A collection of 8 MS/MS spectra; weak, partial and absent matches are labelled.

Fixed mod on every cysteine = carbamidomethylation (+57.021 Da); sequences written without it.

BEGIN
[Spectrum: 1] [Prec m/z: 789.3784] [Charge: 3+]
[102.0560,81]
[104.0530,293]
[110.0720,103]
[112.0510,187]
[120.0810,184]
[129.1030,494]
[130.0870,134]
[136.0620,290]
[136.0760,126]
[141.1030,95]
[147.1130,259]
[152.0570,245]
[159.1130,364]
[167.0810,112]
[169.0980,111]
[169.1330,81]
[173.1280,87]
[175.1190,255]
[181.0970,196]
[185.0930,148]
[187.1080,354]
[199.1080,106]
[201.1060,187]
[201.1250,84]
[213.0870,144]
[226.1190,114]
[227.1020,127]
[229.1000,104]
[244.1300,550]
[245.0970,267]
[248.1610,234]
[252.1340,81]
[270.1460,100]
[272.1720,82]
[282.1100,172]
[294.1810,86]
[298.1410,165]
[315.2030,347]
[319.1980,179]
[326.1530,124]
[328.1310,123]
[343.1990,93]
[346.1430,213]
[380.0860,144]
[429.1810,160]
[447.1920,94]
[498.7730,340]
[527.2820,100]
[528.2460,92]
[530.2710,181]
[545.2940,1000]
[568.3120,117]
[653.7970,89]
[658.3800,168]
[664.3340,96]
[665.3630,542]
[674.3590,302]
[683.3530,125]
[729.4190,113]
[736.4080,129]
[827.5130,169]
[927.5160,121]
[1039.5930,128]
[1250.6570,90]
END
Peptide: SVGVPM[+15.9949]TTVTAPDS[+79.9663]PTAIPEATK
Match confidence: 98%
PTMs: oxidation on M6 and phosphorylation on S14; Intensity explained: 53%; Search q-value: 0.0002
Marked peaks:
* 545.2940 = y(5)
* 244.1300 = b(3)
* 129.1030 = y(1)-H2O
* 159.1130 = a(2)
* 187.1080 = b(2)
* 315.2030 = a(4)
* 498.7730 = y(10)-H3PO4++
* 104.0530 = immonium M
* 147.1130 = y(1)
* 248.1610 = y(2)
* 346.1430 = internal PM[+15.9949]T
* 319.1980 = y(3)
* 658.3800 = y(6)
* 298.1410 = internal PEA
* 380.0860 = internal PDS[+79.9663]
* 130.0870 = y(1)-NH3
* 328.1310 = internal PM[+15.9949]T-H2O
* 927.5160 = y(9)
* 226.1190 = b(3)-H2O
* 729.4190 = y(7)
* 169.0980 = b(2)-H2O
* 527.2820 = y(5)-H2O
* 270.1460 = internal TAP
* 447.1920 = internal PM[+15.9949]TT
* 343.1990 = b(4)
* 653.7970 = y(12)++
* 102.0560 = immonium E
* 252.1340 = internal TAP-H2O

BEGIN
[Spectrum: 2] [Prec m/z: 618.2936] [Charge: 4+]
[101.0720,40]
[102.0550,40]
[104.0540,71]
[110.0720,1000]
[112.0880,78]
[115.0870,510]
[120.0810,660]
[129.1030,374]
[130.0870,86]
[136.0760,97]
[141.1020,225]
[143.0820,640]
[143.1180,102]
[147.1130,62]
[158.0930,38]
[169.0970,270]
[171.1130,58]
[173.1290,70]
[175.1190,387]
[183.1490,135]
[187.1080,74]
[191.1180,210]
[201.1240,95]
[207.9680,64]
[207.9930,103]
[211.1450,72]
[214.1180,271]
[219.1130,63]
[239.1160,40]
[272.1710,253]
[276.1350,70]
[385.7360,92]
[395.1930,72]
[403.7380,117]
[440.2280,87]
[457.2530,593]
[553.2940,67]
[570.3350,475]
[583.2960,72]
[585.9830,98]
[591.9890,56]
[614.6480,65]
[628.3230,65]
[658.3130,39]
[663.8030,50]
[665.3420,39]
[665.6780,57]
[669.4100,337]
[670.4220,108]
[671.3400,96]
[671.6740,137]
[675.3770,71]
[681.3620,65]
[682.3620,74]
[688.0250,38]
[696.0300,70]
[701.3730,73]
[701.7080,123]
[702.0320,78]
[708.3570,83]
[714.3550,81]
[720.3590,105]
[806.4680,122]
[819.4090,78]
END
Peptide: AAAFGIGRPSSHDES[+79.9663]THVLPANR
Match confidence: 60%
Other candidates: AAAFGIGRPSSHDEST[+79.9663]HVLPANR 10%; AAAFGIGRPSS[+79.9663]HDESTHVLPANR 10%; AAAFGIGRPS[+79.9663]SHDESTHVLPANR 5%
The fragments leave the site open.
Marked peaks, taking the likeliest candidate:
* 110.0720 = immonium H
* 120.0810 = immonium F
* 143.0820 = b(2)
* 457.2530 = y(4)
* 115.0870 = a(2)
* 570.3350 = y(5)
* 175.1190 = y(1)
* 669.4100 = y(6)
* 214.1180 = b(3)
* 169.0970 = internal PA
* 141.1020 = internal PA-CO
* 191.1180 = internal AF-CO
* 183.1490 = internal LP-CO
* 806.4680 = y(7)
* 403.7380 = y(7)++
* 143.1180 = internal GI-CO
* 440.2280 = y(4)-NH3
* 112.0880 = immonium R-NH3
* 211.1450 = internal LP
* 276.1350 = internal AFG
* 553.2940 = y(10)-H3PO4++
* 219.1130 = internal AF
* 171.1130 = internal GI
* 239.1160 = internal TH
* 102.0550 = immonium E
* 158.0930 = y(1)-NH3

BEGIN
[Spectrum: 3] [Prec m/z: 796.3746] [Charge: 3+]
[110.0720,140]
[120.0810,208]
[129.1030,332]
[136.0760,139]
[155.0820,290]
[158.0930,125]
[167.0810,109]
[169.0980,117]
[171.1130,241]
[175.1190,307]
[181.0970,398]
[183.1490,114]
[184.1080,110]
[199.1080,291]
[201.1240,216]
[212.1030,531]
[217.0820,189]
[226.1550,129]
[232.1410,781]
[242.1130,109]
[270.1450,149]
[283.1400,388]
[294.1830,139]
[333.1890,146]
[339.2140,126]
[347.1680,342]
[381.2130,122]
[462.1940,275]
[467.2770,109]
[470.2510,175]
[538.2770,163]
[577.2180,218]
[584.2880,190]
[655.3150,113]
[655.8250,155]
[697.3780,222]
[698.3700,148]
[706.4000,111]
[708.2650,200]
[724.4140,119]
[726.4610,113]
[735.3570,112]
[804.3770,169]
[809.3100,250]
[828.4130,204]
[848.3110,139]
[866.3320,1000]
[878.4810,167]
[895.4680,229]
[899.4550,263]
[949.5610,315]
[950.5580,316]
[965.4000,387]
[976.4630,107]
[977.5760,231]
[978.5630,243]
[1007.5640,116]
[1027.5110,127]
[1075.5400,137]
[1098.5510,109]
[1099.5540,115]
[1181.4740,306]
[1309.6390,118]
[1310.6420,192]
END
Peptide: KKS[+79.9663]ISSLAPTISEVGTMDDDGR
Match confidence: 35%
Other candidates: KKSIS[+79.9663]SLAPTISEVGTMDDDGR 30%; KKSISS[+79.9663]LAPTISEVGTMDDDGR 30%
The fragments leave the site open.
Marked peaks, taking the likeliest candidate:
* 866.3320 = y(8)
* 232.1410 = y(2)
* 965.4000 = y(9)
* 347.1680 = y(3)
* 129.1030 = b(2)++
* 175.1190 = y(1)
* 1181.4740 = y(11)
* 462.1940 = y(4)
* 809.3100 = y(7)
* 895.4680 = b(8)
* 577.2180 = y(5)
* 708.2650 = y(6)
* 538.2770 = b(10)-H2O++
* 270.1450 = internal APT
* 158.0930 = y(1)-NH3
* 655.3150 = y(19)+++

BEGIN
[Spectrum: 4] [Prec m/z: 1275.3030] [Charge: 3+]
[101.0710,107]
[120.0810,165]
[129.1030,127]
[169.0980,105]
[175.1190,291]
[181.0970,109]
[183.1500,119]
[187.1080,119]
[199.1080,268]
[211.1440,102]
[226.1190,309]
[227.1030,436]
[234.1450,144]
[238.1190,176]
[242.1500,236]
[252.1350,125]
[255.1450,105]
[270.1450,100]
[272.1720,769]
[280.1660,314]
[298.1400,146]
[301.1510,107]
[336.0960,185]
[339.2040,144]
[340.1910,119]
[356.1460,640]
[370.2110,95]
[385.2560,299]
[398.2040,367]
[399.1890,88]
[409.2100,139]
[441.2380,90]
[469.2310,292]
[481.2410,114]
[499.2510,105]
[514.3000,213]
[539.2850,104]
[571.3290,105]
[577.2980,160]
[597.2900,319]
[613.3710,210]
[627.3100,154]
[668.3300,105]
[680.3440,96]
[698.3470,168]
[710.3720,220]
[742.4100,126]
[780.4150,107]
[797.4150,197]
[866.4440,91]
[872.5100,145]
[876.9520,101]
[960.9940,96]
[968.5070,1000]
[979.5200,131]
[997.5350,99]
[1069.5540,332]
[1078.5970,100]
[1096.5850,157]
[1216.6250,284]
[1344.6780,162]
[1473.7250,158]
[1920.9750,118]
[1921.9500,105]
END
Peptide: SVLPTAQTQAVPEEIQLPAS[+79.9663]PLEQFTPEEVELPR
Match confidence: 90%
PTMs: phosphorylation on S20; Intensity explained: 73%; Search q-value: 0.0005
Marked peaks:
* 968.5070 = y(8)
* 272.1720 = y(2)
* 356.1460 = internal PEE
* 227.1030 = internal PE
* 398.2040 = internal PTAQ
* 1069.5540 = y(9)
* 597.2900 = internal PEEIQ
* 385.2560 = y(3)
* 469.2310 = internal PEEI
* 175.1190 = y(1)
* 1216.6250 = y(10)
* 199.1080 = internal PT
* 242.1500 = internal IQ
* 710.3720 = internal PEEIQL
* 514.3000 = y(4)
* 613.3710 = y(5)
* 336.0960 = internal PAS[+79.9663]
* 120.0810 = immonium F
* 1344.6780 = y(11)
* 1473.7250 = y(12)
* 627.3100 = internal PTAQTQ
* 339.2040 = internal QLP
* 979.5200 = b(10)-H2O
* 742.4100 = y(6)
* 252.1350 = internal PTA-H2O
* 183.1500 = internal LP-CO
* 187.1080 = b(2)
* 1920.9750 = y(17)-H3PO4
* 181.0970 = internal PT-H2O
* 101.0710 = immonium Q
* 301.1510 = internal TAQ
* 169.0980 = b(2)-H2O
* 499.2510 = internal PTAQT
* 255.1450 = y(2)-NH3
* 211.1440 = internal LP
* 876.9520 = y(15)-H3PO4++
* 1078.5970 = b(11)-H2O
* 270.1450 = internal PTA
* 997.5350 = b(10)
* 960.9940 = y(17)-H3PO4++

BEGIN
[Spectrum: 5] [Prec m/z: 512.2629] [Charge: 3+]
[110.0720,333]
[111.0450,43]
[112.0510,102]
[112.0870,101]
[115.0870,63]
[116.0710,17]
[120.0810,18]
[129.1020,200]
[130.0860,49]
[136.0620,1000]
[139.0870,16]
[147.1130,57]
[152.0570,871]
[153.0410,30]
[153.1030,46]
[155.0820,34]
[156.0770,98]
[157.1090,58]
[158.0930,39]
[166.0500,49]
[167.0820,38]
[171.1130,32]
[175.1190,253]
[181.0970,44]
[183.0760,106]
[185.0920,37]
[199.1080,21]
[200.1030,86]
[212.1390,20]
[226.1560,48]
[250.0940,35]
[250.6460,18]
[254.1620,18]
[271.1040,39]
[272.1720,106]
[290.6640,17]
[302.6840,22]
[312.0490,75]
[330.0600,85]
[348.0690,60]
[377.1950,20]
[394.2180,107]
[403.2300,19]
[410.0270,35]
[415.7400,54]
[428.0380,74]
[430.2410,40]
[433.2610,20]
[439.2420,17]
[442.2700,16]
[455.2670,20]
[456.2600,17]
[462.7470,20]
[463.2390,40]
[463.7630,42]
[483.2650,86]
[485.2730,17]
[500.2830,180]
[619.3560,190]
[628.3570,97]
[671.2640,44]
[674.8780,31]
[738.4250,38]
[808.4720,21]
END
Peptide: AQSSVRPKT[+79.9663]PVER
Match confidence: 55%
Other candidates: AQS[+79.9663]SVRPKTPVER 25%; AQSS[+79.9663]VRPKTPVER 10%
The fragments leave the site open.
Marked peaks, taking the likeliest candidate:
* 175.1190 = y(1)
* 619.3560 = y(11)-H3PO4++
* 500.2830 = y(4)
* 183.0760 = b(2)-NH3
* 112.0870 = immonium R-NH3
* 200.1030 = b(2)
* 157.1090 = y(1)-H2O
* 158.0930 = y(1)-NH3
* 808.4720 = y(7)-H3PO4
* 403.2300 = y(3)
* 250.6460 = y(4)++

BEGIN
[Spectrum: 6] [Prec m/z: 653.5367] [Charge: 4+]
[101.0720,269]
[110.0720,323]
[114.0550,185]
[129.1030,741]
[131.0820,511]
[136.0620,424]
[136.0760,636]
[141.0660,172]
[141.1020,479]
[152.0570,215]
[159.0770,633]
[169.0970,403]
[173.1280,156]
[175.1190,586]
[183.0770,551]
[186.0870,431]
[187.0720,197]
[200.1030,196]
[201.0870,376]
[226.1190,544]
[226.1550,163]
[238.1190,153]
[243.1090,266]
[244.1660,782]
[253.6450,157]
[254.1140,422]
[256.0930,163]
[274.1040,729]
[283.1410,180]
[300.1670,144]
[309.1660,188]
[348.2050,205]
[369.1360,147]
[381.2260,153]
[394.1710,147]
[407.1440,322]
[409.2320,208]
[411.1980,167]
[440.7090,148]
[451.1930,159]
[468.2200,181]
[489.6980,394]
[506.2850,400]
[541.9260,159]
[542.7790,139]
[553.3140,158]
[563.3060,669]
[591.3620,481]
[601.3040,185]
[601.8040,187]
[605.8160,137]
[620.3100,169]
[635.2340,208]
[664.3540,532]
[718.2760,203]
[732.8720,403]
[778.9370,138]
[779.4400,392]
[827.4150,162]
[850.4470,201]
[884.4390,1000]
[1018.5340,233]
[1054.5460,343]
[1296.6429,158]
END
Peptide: S[+79.9663]RT[+79.9663]PMTGQGAPAGGQGIGYTGPPHR
Match confidence: 95%
PTMs: phosphorylation on S1 and phosphorylation on T3; Intensity explained: 43%
Marked peaks:
* 884.4390 = y(8)
* 563.3060 = y(5)
* 136.0760 = immonium Y
* 175.1190 = y(1)
* 226.1190 = internal GAP
* 664.3540 = y(6)
* 186.0870 = internal AGG
* 732.8720 = y(15)++
* 506.2850 = y(4)
* 489.6980 = b(9)-H3PO4++
* 1054.5460 = y(10)
* 110.0720 = immonium H
* 407.1440 = b(3)-H3PO4
* 101.0720 = immonium Q
* 243.1090 = internal GQG
* 635.2340 = b(5)-H3PO4
* 409.2320 = y(3)
* 468.2200 = internal PAGGQG
* 283.1410 = internal PAGG
* 620.3100 = y(12)++
* 411.1980 = internal PAGGQ
* 827.4150 = y(7)
* 1296.6429 = y(13)
* 253.6450 = y(4)++

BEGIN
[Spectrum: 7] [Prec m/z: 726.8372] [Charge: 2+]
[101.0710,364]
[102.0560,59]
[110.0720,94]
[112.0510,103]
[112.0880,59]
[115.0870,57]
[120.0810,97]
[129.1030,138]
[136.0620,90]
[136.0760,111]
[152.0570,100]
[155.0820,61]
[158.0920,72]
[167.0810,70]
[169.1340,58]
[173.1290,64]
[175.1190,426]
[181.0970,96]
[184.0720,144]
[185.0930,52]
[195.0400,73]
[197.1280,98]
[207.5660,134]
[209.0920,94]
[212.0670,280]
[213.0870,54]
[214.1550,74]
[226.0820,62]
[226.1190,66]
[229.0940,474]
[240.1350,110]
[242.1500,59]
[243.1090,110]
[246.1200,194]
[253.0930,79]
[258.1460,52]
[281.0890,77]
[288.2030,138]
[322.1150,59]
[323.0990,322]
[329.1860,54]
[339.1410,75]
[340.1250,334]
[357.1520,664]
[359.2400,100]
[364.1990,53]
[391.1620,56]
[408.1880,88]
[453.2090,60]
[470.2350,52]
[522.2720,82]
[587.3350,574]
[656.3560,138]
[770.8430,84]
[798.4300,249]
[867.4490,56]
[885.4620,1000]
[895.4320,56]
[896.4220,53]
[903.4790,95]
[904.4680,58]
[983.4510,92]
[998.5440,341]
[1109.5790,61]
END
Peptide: NNQISAAS[+79.9663]PMALR
Match confidence: 99%
PTMs: phosphorylation on S8; Intensity explained: 62%; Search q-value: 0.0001
Marked peaks:
* 885.4620 = y(9)-H3PO4
* 357.1520 = b(3)
* 587.3350 = y(5)
* 229.0940 = b(2)
* 175.1190 = y(1)
* 101.0710 = immonium Q
* 998.5440 = y(10)-H3PO4
* 340.1250 = b(3)-NH3
* 212.0670 = b(2)-NH3
* 798.4300 = y(8)-H3PO4
* 288.2030 = y(2)
* 656.3560 = y(6)-H3PO4
* 243.1090 = internal NQ
* 359.2400 = y(3)
* 983.4510 = y(9)
* 339.1410 = b(3)-H2O
* 214.1550 = internal QI-CO
* 158.0920 = y(1)-NH3
* 453.2090 = b(4)-NH3
* 112.0880 = immonium R-NH3
* 242.1500 = internal QI
* 364.1990 = y(7)-H3PO4++
* 470.2350 = b(4)

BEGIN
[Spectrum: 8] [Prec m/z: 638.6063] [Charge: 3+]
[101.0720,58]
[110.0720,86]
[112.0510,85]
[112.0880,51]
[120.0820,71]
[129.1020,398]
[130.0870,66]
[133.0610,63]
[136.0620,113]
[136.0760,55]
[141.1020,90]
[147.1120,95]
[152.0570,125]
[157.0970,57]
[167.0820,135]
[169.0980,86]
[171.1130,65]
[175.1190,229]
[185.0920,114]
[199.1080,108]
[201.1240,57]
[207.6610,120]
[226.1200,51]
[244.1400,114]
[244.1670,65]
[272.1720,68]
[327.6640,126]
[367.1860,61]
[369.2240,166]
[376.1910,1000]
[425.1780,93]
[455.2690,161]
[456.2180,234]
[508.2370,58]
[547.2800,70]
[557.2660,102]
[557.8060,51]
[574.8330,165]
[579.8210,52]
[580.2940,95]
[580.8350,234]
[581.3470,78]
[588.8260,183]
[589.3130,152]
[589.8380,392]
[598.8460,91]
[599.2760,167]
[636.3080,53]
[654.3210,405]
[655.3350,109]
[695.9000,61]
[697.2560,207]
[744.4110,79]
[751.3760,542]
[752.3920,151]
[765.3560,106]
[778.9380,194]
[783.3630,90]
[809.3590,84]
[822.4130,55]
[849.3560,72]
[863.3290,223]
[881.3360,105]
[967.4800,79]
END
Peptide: KDS[+79.9663]TGGAPSIAPPTPDS[+79.9663]R
Match confidence: 55%
Other candidates: KDST[+79.9663]GGAPSIAPPTPDS[+79.9663]R 30%; KDS[+79.9663]TGGAPSIAPPT[+79.9663]PDSR 5%
The fragments leave the site open.
Marked peaks, taking the likeliest candidate:
* 376.1910 = y(7)-H3PO4++
* 751.3760 = y(7)-H3PO4
* 654.3210 = y(6)-H3PO4
* 456.2180 = y(4)-H3PO4
* 175.1190 = y(1)
* 863.3290 = b(9)-H2O
* 697.2560 = b(7)
* 599.2760 = b(7)-H3PO4
* 167.0820 = internal PS-H2O
* 327.6640 = y(6)-H3PO4++
* 244.1400 = y(2)-H3PO4
* 185.0920 = internal PS
* 199.1080 = internal PT
* 881.3360 = b(9)
* 557.2660 = y(5)-H3PO4
* 425.1780 = y(7)++
* 141.1020 = internal AP-CO
* 783.3630 = b(9)-H3PO4
* 169.0980 = internal AP
* 967.4800 = b(11)-H3PO4
* 849.3560 = y(7)
* 171.1130 = internal PT-CO
* 508.2370 = y(9)-H2O++
* 201.1240 = internal SI
* 157.0970 = internal PS-CO
* 822.4130 = y(8)-H3PO4
* 226.1200 = b(2)-H2O
* 112.0880 = immonium R-NH3

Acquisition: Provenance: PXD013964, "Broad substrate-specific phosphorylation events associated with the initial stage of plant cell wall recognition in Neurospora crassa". Species: Neurospora crassa. enzyme=trypsin. The instrument in this experiment was Q Exactive.